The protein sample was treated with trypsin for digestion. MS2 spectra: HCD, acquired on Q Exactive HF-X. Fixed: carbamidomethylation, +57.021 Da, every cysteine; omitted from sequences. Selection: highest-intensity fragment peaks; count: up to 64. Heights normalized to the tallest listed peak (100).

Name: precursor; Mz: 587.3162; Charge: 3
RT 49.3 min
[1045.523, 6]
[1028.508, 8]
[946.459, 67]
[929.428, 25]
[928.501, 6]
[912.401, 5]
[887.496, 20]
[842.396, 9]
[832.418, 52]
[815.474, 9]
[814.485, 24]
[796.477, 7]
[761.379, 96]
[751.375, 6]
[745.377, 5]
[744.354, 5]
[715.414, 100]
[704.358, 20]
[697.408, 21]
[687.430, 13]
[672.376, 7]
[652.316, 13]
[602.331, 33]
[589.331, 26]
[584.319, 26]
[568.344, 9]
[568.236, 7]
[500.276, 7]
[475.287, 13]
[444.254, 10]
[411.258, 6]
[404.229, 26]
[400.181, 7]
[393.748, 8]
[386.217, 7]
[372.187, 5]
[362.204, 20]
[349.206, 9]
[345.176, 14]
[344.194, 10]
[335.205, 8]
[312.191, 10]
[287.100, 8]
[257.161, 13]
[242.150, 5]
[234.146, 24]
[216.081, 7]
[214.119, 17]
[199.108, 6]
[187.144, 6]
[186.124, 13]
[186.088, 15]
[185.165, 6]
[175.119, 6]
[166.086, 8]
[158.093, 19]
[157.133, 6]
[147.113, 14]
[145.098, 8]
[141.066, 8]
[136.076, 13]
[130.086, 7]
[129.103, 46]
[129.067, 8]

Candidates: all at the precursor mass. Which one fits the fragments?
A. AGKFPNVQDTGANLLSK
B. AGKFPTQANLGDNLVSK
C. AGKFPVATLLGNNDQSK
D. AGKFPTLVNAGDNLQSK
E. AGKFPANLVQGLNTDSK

D fits best.

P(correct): 99%
Peak identities:
147.113,y1
234.146,y2
362.204,y3
475.287,y4
589.331,y5
704.358,y6
761.379,y7
832.418,y8
946.459,y9
1045.523,y10
129.067,b2
257.161,b3
404.229,b4
602.331,b6
715.414,b7
814.485,b8
129.103,y1-H2O
130.086,y1-NH3
344.194,y3-H2O
345.176,y3-NH3
744.354,y7-NH3
372.187,y7-H2O++
929.428,y9-NH3
1028.508,y10-NH3
386.217,b4-H2O
584.319,b6-H2O
697.408,b7-H2O
349.206,b7-H2O++
796.477,b8-H2O
158.093,int NA-CO
186.088,int NA
186.124,int GK
199.108,int PT
214.119,int VN
242.150,int LQ
287.100,int GDN
312.191,int PTL
400.181,int GDNL
411.258,int PTLV